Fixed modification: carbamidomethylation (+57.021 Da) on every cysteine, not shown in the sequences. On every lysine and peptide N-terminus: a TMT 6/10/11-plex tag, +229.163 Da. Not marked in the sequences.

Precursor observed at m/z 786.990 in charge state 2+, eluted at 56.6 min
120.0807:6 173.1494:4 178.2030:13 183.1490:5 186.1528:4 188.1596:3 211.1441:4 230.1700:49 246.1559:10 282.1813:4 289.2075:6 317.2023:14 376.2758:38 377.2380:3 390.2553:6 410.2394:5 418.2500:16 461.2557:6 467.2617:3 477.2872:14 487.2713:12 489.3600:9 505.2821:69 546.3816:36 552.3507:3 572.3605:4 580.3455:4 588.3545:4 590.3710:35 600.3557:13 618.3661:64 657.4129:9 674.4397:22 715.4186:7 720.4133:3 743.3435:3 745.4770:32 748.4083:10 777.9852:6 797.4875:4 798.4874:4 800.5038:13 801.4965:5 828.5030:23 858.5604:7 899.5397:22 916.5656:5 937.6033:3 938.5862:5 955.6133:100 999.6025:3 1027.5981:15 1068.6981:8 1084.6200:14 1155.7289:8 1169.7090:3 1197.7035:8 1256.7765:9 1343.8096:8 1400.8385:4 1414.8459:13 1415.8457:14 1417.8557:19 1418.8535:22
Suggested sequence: STSLPLAQGIK
Chance of being right: 0.99
Mods: only the fixed ones; Chemical formula: C65[13C]8H127N15[15N]2O20; Bond coverage: 10 of 10; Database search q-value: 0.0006; Protein: Alpha-aminoadipic semialdehyde dehydrogenase (Aldh7a1, Q9DBF1); Location: 527-537; Protein's organism: Mus musculus; Precursor neutral mass: 1571.965 Da; Specificity: one end was not made by the enzyme; Residues whose order the peaks leave open: none
Peak annotations: int. LP-28 at 183.1490; int. LP at 211.1441; cleaved tag at 230.1700; int. PLA at 282.1813; a1 at 289.2075; b1 at 317.2023; y1 at 376.2758; a2 at 390.2553; int. PLAQ at 410.2394; b2 at 418.2500; int. PLAQG at 467.2617; a3 at 477.2872; b3-18 at 487.2713; y2 at 489.3600; b3 at 505.2821; y3 at 546.3816; int. PLAQGI at 580.3455; a4 at 590.3710; b4-18 at 600.3557; b4 at 618.3661; y4-17 at 657.4129; y4 at 674.4397; b5 at 715.4186; y5 at 745.4770; precursor-18^2 at 777.9852; a6 at 800.5038; b6 at 828.5030; y6 at 858.5604; b7 at 899.5397; y7-17 at 938.5862; y7 at 955.6133; a8 at 999.6025; b8 at 1027.5981; y8 at 1068.6981; b9 at 1084.6200; y9 at 1155.7289; a10 at 1169.7090; b10 at 1197.7035; y10 at 1256.7765

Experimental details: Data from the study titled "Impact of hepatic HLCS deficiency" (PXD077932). Sampled organism(s): Mus musculus. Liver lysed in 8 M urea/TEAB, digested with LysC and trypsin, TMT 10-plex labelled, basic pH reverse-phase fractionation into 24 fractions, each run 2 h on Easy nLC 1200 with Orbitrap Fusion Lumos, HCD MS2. Sample details: run type: fraction series; material: liver; genotype: Hlcs floxed; time: 24 h fasted; tmt mix: eGFP-injected control and iCre-injected Hlcs liver knockout; fraction: 11. Protein cleavage by trypsin. How were the spectra acquired? On Orbitrap Fusion Lumos, using HCD.